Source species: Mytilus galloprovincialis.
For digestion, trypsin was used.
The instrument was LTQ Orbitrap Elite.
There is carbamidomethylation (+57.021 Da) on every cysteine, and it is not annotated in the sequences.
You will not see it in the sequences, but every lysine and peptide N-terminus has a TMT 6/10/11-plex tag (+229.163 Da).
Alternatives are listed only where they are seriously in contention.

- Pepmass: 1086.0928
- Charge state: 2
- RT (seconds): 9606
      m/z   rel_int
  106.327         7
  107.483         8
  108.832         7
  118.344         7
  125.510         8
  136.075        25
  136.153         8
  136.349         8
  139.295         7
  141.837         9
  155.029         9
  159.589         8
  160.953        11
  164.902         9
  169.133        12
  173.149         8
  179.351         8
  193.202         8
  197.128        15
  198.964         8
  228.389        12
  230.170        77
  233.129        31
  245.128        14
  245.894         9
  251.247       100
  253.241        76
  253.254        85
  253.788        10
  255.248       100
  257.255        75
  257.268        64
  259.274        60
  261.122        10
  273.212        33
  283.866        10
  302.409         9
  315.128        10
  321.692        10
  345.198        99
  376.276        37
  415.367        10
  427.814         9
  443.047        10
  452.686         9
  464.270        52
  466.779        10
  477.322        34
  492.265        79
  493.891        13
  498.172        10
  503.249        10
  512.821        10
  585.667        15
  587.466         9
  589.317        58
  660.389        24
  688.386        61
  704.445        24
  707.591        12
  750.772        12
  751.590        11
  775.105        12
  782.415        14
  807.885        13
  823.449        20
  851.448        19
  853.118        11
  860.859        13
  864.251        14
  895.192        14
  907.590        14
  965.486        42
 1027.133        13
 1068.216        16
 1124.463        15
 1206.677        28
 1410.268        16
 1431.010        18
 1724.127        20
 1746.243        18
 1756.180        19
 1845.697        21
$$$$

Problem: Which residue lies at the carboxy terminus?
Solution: Lysine (K)

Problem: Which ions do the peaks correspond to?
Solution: 136.075 is imm. Y, 230.170 is whole tag, 345.198 is b1, 376.276 is y1, 464.270 is a2, 477.322 is y2, 492.265 is b2, 503.249 is internal-PYLE, 589.317 is b3, 660.389 is a4, 688.386 is b4, 704.445 is y4, 823.449 is a5, 851.448 is b5, 965.486 is b6, 1206.677 is y8

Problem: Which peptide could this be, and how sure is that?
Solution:
1) DFPVYNPYLENITK, high